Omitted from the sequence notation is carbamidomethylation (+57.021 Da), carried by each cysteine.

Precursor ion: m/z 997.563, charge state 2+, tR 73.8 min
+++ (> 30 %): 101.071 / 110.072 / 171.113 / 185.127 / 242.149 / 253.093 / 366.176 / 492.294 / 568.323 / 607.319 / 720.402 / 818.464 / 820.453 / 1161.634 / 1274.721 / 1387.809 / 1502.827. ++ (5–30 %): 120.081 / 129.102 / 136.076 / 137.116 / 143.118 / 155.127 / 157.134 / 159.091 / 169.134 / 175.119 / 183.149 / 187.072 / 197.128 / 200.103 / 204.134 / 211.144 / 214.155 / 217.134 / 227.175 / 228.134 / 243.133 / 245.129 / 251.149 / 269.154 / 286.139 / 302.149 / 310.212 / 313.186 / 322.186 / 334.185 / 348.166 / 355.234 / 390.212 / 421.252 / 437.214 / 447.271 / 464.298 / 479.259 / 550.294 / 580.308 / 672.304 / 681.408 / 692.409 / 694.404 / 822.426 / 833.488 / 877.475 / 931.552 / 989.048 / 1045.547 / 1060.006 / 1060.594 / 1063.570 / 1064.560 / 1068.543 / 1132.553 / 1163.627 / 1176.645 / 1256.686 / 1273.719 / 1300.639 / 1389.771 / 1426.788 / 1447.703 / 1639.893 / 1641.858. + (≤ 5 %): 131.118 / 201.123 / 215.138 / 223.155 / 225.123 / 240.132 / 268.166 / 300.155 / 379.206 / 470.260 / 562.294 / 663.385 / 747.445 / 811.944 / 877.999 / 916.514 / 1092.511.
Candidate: GLALHDILTEIHLFVHR[Label:13C(6)15N(4)] (prob. 0.99)
Modifications: a heavy SILAC label on R17
Formula: C86[13C]6H146N22[15N]4O23
Monoisotopic mass: 1993.1137 Da
Bond coverage: 15 of 16
Protein match: Replication factor C subunit 5 (RFC5, P40937)
Position in protein: 274-290
Taxon: Homo sapiens
Observed mass: 1993.111 Da
Order taken from the database: G1-L2
Peak assignments:
ion	m/z
immonium H	110.072
immonium F	120.081
a2	143.118
b2	171.113
y1	185.127
int LT-H2O	197.128
a3	214.155
int LT	215.138
int LH-CO	223.155
int EI-H2O	225.123
int IL	227.175
b3	242.149
int EI	243.133
int LH	251.149
int HD	253.093
y2	322.186
b4	355.234
int LHD	366.176
y3	421.252
int ALHD	437.214
a5	464.298
int LHDI	479.259
b5	492.294
y4	568.323
b6	607.319
y5	681.408
a7	692.409
y11++	694.404
b7	720.402
y13-NH3++	811.944
y6	818.464
y13++	820.453
b8	833.488
b9-H2O	916.514
y7	931.552
p-NH3++	989.048
y8	1060.594
b10	1063.570
y9	1161.634
y10	1274.721
y11	1387.809
b13	1426.788
y12	1502.827
y13	1639.893

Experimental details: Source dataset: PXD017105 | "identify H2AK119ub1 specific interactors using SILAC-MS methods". The sample under study is from Homo sapiens. The sample: strain: HEK293T; material: nuclear extract pull-down; extract: mononucleosome pull-down, in-gel digest; bait: H2AK119ub1 mononucleosome and unmodified H2A mononucleosome mixed. Digest: trypsin. Instrument = Q Exactive; fragmentation = HCD.